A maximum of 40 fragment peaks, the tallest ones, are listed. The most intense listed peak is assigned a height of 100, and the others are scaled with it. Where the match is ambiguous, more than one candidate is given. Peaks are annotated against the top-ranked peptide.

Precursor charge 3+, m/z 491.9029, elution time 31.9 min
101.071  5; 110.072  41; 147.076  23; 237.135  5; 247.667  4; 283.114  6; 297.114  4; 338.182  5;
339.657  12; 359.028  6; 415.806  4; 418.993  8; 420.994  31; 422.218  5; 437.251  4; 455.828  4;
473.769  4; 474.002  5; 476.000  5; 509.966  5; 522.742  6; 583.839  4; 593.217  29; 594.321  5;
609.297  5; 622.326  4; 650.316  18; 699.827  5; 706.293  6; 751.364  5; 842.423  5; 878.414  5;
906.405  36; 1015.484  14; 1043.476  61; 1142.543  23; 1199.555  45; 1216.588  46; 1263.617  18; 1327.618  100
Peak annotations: imm(Q) = 101.071 | imm(H) = 110.072 | y2 = 147.076 | internal HV = 237.135 | b4++ = 297.114 | internal SIH = 338.182 | internal SIHV = 437.251 | b4 = 593.217 | b12++ = 699.827 | b5 = 706.293 | y8-NH3 = 751.364 | a7 = 878.414 | b7 = 906.405 | a8 = 1015.484 | b8 = 1043.476 | b9 = 1142.543 | b10 = 1199.555 | b11-CH4SO = 1263.617 | b11 = 1327.618
Putative IDs:
1. M(ox)REC(cam)ISIHVGQAG, confident, 99%
Modified residues: oxidation on M1 and carbamidomethylation on C4
Formula: C59H100N20O20S2
Precursor mass error: +0.3 ppm
Explained intensity: 69%
Observed mass: 1472.687 Da
Order taken from the database: M1-C4, S6-I7

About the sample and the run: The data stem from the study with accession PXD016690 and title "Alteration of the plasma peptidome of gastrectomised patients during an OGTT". The sample material stems from Homo sapiens. The study asks how gastric surgery changes the plasma gut hormone response to an oral glucose tolerance test. Plasma from gastrectomised and control individuals was profiled by peptidomics to monitor insulin and incretin peptides together. Plasma (50 µL) precipitated with 80% acetonitrile (with bovine insulin internal standard), supernatant dried under nitrogen, Oasis HLB PRiME SPE cleanup, reconstituted in 0.1% formic acid; LC-MS on Q Exactive Plus. Experimental condition: material: blood plasma; extract: acetonitrile precipitation and HLB solid-phase extraction (peptides). Keep in mind that nobody digested this sample with a protease before measuring it.